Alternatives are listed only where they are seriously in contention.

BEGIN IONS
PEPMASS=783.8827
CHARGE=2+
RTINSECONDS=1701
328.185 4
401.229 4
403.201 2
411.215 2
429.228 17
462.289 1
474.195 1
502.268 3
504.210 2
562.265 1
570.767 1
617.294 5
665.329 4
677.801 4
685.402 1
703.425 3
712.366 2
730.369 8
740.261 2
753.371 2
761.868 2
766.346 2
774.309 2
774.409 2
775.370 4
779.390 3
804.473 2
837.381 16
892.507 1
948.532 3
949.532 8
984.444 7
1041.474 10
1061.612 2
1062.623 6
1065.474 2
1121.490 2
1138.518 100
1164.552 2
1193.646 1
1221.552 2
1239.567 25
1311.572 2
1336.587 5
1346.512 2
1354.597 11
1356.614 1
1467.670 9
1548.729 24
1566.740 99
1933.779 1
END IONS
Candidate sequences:
* VIDTPGFGDYVNNR	firm
Calculated mass: 1565.7474 Da
Explained intensity: 80%
Cleavages seen: 10 of 13
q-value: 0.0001
Protein: Septin-type G domain-containing protein (PDIGIT_LOCUS3028, A0A9W4U7V6)
Residues: 90-103
Species: Periconia digitata
Peptide ends: one end was not made by the enzyme
Annotated peaks: 1138.518 is y10, 1566.740 is parent, 1239.567 is y11, 429.228 is b4, 837.381 is y7, 1354.597 is y12, 1041.474 is y9, 1467.670 is y13, 730.369 is b7, 984.444 is y8, 1336.587 is y12-H2O, 328.185 is b3, 775.370 is parent-NH3 2+, 677.801 is y12 2+, 665.329 is y5, 502.268 is y4, 403.201 is y3, 411.215 is b4-H2O, 1065.474 is b10, 1221.552 is y11-H2O, 1164.552 is b11, 712.366 is b7-H2O, 1121.490 is y10-NH3, 474.195 is int PGFGD

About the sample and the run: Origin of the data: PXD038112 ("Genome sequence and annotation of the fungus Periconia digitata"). Taxon: Periconia digitata. Conditions of this sample: strain: Y3 (CNCM I-4278); material: mycelium. For digestion, trypsin was used. Instrument of acquisition: timsTOF Pro.